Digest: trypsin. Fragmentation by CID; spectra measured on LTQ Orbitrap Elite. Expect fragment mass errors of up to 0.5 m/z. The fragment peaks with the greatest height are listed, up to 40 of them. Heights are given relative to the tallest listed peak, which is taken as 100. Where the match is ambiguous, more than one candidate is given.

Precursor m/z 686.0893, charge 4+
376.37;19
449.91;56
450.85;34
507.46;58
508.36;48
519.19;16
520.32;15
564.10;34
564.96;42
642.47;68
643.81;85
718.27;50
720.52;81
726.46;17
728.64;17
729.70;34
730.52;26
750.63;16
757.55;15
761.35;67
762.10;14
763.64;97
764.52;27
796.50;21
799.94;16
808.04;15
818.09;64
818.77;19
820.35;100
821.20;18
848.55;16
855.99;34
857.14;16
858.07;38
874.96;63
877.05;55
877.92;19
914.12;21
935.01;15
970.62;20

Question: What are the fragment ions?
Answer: y6²⁺ (376.37) | y7²⁺ (449.91) | y8²⁺ (507.46) | b12²⁺ (642.47) | y19³⁺ (720.52) | b14²⁺ (728.64) | y12²⁺ (729.70) | y20³⁺ (763.64) | b7 (796.50) | y14²⁺ (808.04) | y21³⁺ (820.35) | y22³⁺ (858.07) | y23³⁺ (877.05)

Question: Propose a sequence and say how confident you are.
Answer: LGLK[Acetyl]EGRPFSGVTAC[Carbamidomethyl]LDFC[Carbamidomethyl]AHAHR
Match confidence: 0.95
Also possible: [Acetyl]-LGLKEGRPFSGVTAC[Carbamidomethyl]LDFC[Carbamidomethyl]AHAHR (0.05)
Localization is not certain.

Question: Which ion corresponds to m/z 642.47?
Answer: Ion b12²⁺ is the peak at m/z 642.47: the first 12 residues (LGLKEGRPFSGV), charge 2+.

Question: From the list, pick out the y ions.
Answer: y6, y7, y8, y12, y14, y19, y20, y21, y22 and y23.